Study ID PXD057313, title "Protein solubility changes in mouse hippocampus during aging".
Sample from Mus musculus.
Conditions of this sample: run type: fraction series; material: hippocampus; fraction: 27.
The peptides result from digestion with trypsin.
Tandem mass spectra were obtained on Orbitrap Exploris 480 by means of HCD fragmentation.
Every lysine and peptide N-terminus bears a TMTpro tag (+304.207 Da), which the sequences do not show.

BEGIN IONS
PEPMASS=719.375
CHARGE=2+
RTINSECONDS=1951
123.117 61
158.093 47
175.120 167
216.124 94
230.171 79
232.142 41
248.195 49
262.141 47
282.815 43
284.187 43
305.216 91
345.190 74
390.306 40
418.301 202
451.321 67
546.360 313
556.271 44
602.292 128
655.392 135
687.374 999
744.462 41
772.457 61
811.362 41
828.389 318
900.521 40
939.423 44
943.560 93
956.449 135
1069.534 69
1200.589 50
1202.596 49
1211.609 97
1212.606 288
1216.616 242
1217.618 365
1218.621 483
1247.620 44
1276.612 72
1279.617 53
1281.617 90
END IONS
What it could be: {"LQPEAGESM(ox)R": "99%"}
Share of listed intensity explained: 49% | Protein: Cyclin-dependent kinase 14 (Cdk14, O35495) | Residues: 443-452 | Neutral mass: 1436.735 Da
Fragment annotation:
- 687.374: prec-CH4SO(2+)
- 828.389: y8-CH4SO
- 546.360: b2
- 418.301: b1
- 175.120: y1
- 956.449: y9-CH4SO
- 602.292: y6-CH4SO
- 305.216: intact tag
- 345.190: y3-CH4SO
- 772.457: b4
- 158.093: y1-NH3
- 744.462: a4
- 390.306: a1
- 900.521: b6